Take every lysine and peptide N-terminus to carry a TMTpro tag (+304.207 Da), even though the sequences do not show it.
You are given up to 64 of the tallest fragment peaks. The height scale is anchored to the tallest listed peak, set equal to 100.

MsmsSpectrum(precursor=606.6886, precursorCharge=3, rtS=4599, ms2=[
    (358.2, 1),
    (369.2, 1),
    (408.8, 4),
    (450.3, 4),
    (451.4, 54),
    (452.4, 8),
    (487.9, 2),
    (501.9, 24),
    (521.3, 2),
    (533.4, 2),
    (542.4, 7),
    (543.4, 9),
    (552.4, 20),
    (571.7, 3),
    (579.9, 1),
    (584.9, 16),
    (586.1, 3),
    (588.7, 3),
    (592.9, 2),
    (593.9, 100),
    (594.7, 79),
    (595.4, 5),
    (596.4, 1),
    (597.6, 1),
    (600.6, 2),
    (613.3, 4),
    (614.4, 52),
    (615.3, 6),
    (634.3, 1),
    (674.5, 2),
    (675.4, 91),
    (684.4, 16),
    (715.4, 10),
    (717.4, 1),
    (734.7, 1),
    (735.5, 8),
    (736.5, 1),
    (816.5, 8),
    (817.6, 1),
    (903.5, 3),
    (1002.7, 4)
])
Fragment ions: 451.4 -> y1, 614.4 -> y2, 715.4 -> y3, 816.5 -> y4, 408.8 -> y4++, 542.4 -> y7++, 592.9 -> y8++, 521.3 -> b2, 735.5 -> b4, 903.5 -> b6, 501.9 -> b7++, 552.4 -> b8++, 684.4 -> b10++, 533.4 -> y7-H2O++, 543.4 -> b8-H2O++, 593.9 -> b9-H2O++, 675.4 -> b10-H2O++, 615.3 -> y2 isotope, 736.5 -> b4 isotope, 817.6 -> y4 isotope
Candidate peptides:
  SELTPAVTTYK (near certain, 99%)
Mods: only the fixed ones | Theoretical neutral mass: 1817.0432 Da | Error: +0.4 ppm | Matched intensity: 74% | Cleavages seen: 8 of 10 | Protein match: Immunoglobulin G-binding protein G (spg, P06654) | Position in protein: 290-300 | Cleavage: one end was not made by the enzyme | Residues the ladder does not order: S1-E2, P5-A6

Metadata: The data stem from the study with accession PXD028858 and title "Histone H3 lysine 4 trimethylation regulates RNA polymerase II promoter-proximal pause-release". Biological source: Mus musculus. Experimental condition: strain: E14 embryonic stem cells, DPY30-mAID; material: cells; extract: immunoprecipitate; mixed conditions: vehicle (DMSO) 0 h and auxin 8 h; anti-RNA polymerase II and IgG control pull-downs. The protease used was trypsin. Instrument: Orbitrap Fusion Lumos; fragmentation: CID. The fragment scans are low resolution (about ±0.5 m/z).